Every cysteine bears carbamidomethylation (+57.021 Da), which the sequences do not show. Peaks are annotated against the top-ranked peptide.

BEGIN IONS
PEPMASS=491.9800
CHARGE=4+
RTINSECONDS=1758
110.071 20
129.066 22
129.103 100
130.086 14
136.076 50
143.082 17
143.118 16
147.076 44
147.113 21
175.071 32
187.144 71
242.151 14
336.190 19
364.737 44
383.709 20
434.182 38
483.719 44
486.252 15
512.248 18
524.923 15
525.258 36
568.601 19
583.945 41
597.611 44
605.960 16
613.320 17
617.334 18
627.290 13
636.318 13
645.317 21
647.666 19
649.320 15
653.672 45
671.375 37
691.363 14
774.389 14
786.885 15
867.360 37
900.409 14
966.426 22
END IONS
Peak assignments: 136.076 = immonium Y, 147.076 = a2, 597.611 = y14(3+), 175.071 = b2, 110.071 = immonium H, 568.601 = y13(3+), 512.248 = y4, 786.885 = y12(2+), 524.923 = y12(3+), 900.409 = y7
Leading candidate: SSSMFHIM[Oxidation]KHNHYSSR
Assignment confidence: moderate, 65%
Alternatives: SSSM[Oxidation]FHIMKHNHYSSR (very weak, 25%)
The site of the modification is ambiguous.
Source protein: Aromatase (CYP19A1, P11511) | Observed mass: 1963.891 Da

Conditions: The sample derives from Homo sapiens. Proteins were subjected to digestion with trypsin. The fragmentation method was HCD.